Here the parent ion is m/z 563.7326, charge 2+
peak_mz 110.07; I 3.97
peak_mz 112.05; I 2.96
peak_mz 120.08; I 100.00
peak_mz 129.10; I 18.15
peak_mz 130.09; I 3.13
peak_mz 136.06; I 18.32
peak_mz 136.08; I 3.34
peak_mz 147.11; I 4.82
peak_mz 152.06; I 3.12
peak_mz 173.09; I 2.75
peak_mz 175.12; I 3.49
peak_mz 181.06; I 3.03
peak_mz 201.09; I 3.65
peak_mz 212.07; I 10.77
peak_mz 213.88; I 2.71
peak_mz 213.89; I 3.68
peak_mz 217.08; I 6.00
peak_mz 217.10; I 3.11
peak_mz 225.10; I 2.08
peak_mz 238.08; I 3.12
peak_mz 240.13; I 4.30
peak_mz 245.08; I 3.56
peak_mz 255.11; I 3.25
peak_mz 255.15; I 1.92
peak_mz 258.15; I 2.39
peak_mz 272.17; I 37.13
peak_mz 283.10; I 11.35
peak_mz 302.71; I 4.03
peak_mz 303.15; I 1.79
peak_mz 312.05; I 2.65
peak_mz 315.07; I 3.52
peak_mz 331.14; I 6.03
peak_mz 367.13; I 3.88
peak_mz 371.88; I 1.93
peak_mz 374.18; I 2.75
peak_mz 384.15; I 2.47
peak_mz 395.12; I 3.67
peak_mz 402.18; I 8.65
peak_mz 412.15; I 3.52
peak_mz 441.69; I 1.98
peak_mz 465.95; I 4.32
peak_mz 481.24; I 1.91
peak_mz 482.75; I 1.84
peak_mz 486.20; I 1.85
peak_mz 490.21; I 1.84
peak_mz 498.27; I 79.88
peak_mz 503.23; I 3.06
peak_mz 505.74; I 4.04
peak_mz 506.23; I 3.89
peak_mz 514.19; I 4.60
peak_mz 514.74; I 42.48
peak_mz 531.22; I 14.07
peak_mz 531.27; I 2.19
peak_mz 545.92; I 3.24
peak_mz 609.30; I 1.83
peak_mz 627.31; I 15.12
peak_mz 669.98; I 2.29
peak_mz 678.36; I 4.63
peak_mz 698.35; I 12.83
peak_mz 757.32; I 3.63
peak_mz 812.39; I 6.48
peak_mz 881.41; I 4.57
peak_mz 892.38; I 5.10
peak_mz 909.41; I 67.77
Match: FS(ph)NAEPEPR, very high
Modifications: phosphorylation on S2
Chemical formula: C45H68N13O19P
Theoretical neutral mass: 1125.4492 Da
Mass error: +1.3 ppm
Intensity explained: 58%
Bonds covered: 6 of 8
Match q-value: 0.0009
Protein match: Septin-8 (SEPTIN8, Q92599)
Position in protein: 9-17
Species: Homo sapiens
Precursor neutral mass: 1125.451 Da
Residues the ladder does not order: F1-S2, P6-E7
Annotation:
120.08: immonium F
173.09: internal AE-CO
175.12: y1
201.09: internal AE
217.10: b2-H3PO4
255.15: y2-NH3
272.17: y2
315.07: b2
331.14: b3-H3PO4
402.18: b4-H3PO4
481.24: y4-NH3
498.27: y4
514.74: p-H3PO4++
531.22: b5-H3PO4
609.30: y5-H2O
627.31: y5
698.35: y6
757.32: b7-H3PO4
812.39: y7
881.41: y8-H3PO4

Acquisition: The material is from Homo sapiens. The sample: material: brain tissue, hippocampal formation; clinical group: Alzheimer's disease (Braak stage III-IV); extract: Fe(III)-IMAC phosphopeptide enrichment. Cleaved with trypsin. For these measurements the instrument was Q Exactive HF and fragmentation was done by HCD.